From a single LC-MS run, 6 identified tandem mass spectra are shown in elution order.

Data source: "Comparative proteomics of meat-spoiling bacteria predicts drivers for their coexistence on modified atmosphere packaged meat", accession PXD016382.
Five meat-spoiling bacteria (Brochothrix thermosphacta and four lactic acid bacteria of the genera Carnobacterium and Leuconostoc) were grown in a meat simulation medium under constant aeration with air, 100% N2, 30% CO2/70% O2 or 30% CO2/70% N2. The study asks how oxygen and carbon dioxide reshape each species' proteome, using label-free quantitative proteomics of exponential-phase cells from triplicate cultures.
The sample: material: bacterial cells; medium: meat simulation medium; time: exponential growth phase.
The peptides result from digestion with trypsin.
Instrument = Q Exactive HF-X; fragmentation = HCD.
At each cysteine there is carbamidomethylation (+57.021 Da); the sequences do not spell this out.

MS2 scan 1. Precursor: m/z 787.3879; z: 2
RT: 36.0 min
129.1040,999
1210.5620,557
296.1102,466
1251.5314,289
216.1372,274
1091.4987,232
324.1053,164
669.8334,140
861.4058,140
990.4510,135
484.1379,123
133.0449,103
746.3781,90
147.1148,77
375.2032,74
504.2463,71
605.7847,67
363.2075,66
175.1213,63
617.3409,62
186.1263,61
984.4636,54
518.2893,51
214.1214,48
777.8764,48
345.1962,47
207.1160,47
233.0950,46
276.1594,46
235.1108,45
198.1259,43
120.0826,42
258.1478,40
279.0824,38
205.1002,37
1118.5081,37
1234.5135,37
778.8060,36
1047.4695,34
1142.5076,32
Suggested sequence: FSKPETSYDELEK at M+1 - 99%
Interpreted peaks:
ion	m/z
y1	147.1148
y2	276.1594
y4	518.2893
y8	984.4636
y10	1210.5620
y10++	605.7847
y11++	669.8334
b2	235.1108
b3	363.2075
y1-H2O	129.1040
y2-H2O	258.1478
b3-H2O	345.1962
a2	207.1160
precursor-H2O++	777.8764
F immonium	120.0826

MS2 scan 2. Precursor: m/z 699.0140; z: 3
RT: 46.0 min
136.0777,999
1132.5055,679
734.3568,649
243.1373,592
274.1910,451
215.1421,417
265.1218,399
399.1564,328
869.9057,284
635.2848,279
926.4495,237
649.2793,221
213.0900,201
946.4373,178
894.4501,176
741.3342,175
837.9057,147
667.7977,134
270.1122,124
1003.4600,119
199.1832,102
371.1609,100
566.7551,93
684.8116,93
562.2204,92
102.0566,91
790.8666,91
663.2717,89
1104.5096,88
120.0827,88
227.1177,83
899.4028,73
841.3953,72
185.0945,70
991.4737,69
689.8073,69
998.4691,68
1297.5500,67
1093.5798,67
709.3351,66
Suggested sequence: IEIGTVFPNNRDDSM[Oxidation]DVR at M+1 - 85%
Interpreted peaks:
ion	m/z
y2	274.1910
y11++	667.7977
y12++	741.3342
y13++	790.8666
y14++	841.3953
y15++	869.9057
y16++	926.4495
b2	243.1373
y12-CH4SO++	709.3351
y15-CH4SO++	837.9057
y16-CH4SO++	894.4501
a2	215.1421
E immonium	102.0566
F immonium	120.0827

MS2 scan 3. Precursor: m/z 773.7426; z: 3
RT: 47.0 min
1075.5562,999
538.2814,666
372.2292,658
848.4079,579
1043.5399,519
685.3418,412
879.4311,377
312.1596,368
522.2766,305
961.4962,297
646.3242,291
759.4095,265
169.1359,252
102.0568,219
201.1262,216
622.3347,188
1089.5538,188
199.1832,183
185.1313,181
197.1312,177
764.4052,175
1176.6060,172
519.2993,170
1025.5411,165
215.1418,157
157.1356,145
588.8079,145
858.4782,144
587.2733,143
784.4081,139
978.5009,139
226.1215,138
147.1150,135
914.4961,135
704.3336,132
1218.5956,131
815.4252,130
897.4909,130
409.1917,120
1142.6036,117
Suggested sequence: EILKDTDVEVTPVDSSAFPQK at M+1 - 99%
Interpreted peaks:
ion	m/z
y1	147.1150
y3	372.2292
y4	519.2993
y7	764.4052
y8	879.4311
y9	978.5009
y10	1075.5562
y10++	538.2814
y11	1176.6060
y11++	588.8079
b7	815.4252
b8	914.4961
b9	1043.5399
b9++	522.2766
b10	1142.6036
b11++	622.3347
a1	102.0568
a2	215.1418
PV-CO internal	169.1359
PV internal	197.1312
VT internal	201.1262
PQ internal	226.1215
PVD internal	312.1596

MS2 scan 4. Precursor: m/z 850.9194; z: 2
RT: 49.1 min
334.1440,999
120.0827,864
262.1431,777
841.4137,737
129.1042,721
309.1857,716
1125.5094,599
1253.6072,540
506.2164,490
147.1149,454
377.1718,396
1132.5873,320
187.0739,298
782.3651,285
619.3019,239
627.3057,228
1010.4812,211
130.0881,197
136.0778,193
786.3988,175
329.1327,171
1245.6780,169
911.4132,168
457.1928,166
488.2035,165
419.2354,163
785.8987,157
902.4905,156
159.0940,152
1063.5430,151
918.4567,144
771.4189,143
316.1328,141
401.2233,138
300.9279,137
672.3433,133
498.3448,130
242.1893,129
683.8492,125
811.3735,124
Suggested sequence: EGFIKDVEYIEDDK at M+1 - 99%
Interpreted peaks:
ion	m/z
y1	147.1149
y2	262.1431
y3	377.1718
y4	506.2164
y5	619.3019
y6	782.3651
y7	911.4132
y8	1010.4812
y9	1125.5094
y10	1253.6072
y10++	627.3057
y11++	683.8492
y13++	785.8987
b2	187.0739
b3	334.1440
y1-H2O	129.1042
y1-NH3	130.0881
y4-H2O	488.2035
b3-H2O	316.1328
b6-H2O	672.3433
b7-H2O	771.4189
precursor-H2O++	841.4137
IK internal	242.1893
F immonium	120.0827
Y immonium	136.0778
y13++ M+1	786.3988

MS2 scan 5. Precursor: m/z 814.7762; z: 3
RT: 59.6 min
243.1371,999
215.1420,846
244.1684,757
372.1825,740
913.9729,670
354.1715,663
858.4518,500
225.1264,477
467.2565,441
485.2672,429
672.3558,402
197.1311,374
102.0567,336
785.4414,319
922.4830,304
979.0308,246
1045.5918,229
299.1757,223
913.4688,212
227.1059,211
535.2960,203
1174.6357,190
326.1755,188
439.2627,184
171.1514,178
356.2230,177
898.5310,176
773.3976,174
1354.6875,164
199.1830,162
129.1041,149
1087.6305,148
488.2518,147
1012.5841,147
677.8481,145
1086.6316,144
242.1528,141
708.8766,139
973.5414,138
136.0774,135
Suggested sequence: ELELIQGIENQEFILHYQPK at M+1 - 99%
Interpreted peaks:
ion	m/z
y2	244.1684
y4	535.2960
y5	672.3558
y6	785.4414
y7	898.5310
y8	1045.5918
y9	1174.6357
y11++	708.8766
y12++	773.3976
y14++	858.4518
y15++	922.4830
y16++	979.0308
b2	243.1371
b3	372.1825
b4	485.2672
y1-H2O	129.1041
y15-H2O++	913.4688
y15-NH3++	913.9729
b2-H2O	225.1264
b3-H2O	354.1715
b4-H2O	467.2565
a1	102.0567
a2	215.1420
IQ internal	242.1528
IQG internal	299.1757
LEL internal	356.2230
Y immonium	136.0774

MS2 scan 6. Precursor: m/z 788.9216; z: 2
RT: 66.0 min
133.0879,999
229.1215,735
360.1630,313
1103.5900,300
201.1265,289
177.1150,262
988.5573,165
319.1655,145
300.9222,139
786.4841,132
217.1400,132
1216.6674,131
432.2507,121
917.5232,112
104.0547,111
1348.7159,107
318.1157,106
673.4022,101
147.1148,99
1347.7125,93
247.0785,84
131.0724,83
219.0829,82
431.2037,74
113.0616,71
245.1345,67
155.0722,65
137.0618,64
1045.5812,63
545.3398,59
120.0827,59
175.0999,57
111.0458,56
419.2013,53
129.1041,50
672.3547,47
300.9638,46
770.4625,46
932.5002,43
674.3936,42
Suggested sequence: VEMLDAMIQIIGDK at M+1 - 99%
Interpreted peaks:
ion	m/z
y1	147.1148
y3	319.1655
y4	432.2507
y5	545.3398
y6	673.4022
y7	786.4841
y8	917.5232
y9	988.5573
y10	1103.5900
y11	1216.6674
y12	1347.7125
b2	229.1215
b3	360.1630
y1-H2O	129.1041
a2	201.1265
ML-CO internal	217.1400
ML internal	245.1345
DAM internal	318.1157
MLDA internal	431.2037
M immonium	104.0547
y12 M+1	1348.7159